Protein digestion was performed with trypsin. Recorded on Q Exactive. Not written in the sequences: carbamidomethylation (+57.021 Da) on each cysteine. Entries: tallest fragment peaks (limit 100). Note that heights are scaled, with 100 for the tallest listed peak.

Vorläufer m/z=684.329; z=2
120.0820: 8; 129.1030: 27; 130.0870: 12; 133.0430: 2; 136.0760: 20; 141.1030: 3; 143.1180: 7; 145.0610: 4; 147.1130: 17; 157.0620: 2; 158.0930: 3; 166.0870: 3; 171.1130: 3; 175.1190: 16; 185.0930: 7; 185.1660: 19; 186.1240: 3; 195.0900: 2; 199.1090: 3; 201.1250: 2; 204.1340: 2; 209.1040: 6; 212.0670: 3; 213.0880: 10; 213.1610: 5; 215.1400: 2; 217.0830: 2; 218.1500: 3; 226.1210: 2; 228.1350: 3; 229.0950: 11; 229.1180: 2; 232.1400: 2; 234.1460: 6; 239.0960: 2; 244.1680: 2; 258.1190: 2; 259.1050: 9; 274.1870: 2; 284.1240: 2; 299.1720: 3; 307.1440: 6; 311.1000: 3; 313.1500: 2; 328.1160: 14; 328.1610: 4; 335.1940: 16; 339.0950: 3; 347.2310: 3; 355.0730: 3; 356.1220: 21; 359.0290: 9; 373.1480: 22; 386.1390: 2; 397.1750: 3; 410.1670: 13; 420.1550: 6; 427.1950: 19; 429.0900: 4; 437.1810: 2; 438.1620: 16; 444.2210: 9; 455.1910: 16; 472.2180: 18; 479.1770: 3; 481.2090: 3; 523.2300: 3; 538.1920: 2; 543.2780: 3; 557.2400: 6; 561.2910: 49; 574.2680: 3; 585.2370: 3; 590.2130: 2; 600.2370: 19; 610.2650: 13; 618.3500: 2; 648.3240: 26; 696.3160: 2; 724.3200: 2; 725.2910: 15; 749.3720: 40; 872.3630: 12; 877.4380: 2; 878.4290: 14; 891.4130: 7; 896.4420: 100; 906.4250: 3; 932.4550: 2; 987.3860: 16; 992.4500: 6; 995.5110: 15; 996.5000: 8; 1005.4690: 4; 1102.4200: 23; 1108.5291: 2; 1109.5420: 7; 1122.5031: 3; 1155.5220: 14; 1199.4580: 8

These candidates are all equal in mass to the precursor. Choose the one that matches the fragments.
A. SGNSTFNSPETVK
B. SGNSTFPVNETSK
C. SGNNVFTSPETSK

Candidate C. Matching b and y ions: 5 for A, 6 for B and 12 for C.

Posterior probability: 0.99
Labelled peaks: 147.1130 (y1) | 234.1460 (y2) | 335.1940 (y3) | 561.2910 (y5) | 648.3240 (y6) | 749.3720 (y7) | 896.4420 (y8) | 995.5110 (y9) | 145.0610 (b2) | 259.1050 (b3) | 373.1480 (b4) | 472.2180 (b5) | 129.1030 (y1-H2O) | 130.0870 (y1-NH3) | 543.2780 (y5-H2O) | 878.4290 (y8-H2O) | 356.1220 (b4-NH3) | 455.1910 (b5-NH3) | 444.2210 (a5) | 185.0930 (int. SP) | 229.0950 (int. NN) | 328.1610 (int. NNV) | 120.0820 (Imm-F)